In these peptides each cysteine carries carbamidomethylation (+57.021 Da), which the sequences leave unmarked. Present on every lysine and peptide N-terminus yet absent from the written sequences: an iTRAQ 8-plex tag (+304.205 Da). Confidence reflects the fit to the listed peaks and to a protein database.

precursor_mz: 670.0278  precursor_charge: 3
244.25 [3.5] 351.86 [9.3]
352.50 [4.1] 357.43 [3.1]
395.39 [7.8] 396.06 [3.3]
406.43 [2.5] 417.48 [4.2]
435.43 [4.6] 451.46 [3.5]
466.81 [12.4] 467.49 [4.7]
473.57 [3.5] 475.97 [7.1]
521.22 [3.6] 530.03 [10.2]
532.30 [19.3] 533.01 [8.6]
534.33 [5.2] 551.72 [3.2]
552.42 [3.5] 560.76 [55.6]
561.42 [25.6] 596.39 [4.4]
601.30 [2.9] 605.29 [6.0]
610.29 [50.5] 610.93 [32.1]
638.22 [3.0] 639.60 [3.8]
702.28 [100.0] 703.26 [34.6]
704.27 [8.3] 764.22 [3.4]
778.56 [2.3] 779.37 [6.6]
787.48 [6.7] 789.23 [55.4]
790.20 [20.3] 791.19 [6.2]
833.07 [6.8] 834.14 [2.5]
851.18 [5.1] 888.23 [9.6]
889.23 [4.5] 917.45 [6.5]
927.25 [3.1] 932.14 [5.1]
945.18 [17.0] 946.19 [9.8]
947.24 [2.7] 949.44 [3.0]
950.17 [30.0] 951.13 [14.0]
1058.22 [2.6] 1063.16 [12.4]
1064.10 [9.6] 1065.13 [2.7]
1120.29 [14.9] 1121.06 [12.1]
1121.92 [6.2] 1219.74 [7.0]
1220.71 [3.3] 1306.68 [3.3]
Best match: TDQDSVIGVSPAVM[Oxidation]IR
Conf.: 99%
Other possibilities: none close
Modifications: oxidation on M14
Elemental formula: C78[13C]7H146N23[15N]O29S
Theoretical neutral mass: 2007.0613 Da
Mass error: +0.1 ppm
Bond coverage: 9 of 15
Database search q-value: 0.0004
Source protein: MAP kinase-activating death domain protein (Madd, O08873)
Measured neutral mass: 2007.062 Da
What each peak is: 351.86: y_6++, 530.03: y_10++, 532.30: b_7++, 560.76: b_8++, 605.29: y_5+, 610.29: b_9++, 702.28: y_6+ or b_11++, 764.22: b_4+, 789.23: y_7+, 790.20: y_7+ isotope, 833.07: b_5-H2O+, 851.18: b_5+, 888.23: y_8+, 889.23: y_8+ isotope, 917.45: b_15++, 932.14: b_6-H2O+, 945.18: y_9+, 946.19: y_9+ isotope, 950.17: b_6+, 951.13: b_6+ isotope, 1058.22: y_10+, 1063.16: b_7+, 1064.10: b_7+ isotope, 1120.29: b_8+

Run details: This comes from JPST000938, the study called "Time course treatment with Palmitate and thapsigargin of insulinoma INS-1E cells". Derived from Rattus rattus. Proteolysis: trypsin. The instrument was LTQ Orbitrap Velos, and the fragmentation method was CID. Expect fragment mass errors of up to 0.5 m/z.